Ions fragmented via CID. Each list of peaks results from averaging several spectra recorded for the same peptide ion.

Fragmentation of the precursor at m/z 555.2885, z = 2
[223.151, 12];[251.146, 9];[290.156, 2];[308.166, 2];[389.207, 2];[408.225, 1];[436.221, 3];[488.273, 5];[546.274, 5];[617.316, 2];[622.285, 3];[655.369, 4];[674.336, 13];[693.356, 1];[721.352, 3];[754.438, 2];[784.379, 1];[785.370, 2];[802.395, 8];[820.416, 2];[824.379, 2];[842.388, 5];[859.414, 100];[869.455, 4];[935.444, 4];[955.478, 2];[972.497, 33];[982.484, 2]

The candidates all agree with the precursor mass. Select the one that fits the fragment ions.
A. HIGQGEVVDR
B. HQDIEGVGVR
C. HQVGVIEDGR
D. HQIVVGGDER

Selected: A, HIGQGEVVDR. The counts of b and y ions that match are 14 for A, 2 for B, 2 for C and 2 for D.

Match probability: 99%
Assigned peaks:
223.151,a2
251.146,b2
290.156,b3-H2O
308.166,b3
389.207,y3
408.225,a4
436.221,b4
488.273,y4
546.274,precursor-H2O++
617.316,y5
622.285,b6
674.336,y6
693.356,a7
721.352,b7
784.379,y7-H2O
785.370,y7-NH3
802.395,y7
820.416,b8
842.388,y8-NH3
859.414,y8
935.444,b9
955.478,y9-NH3
972.497,y9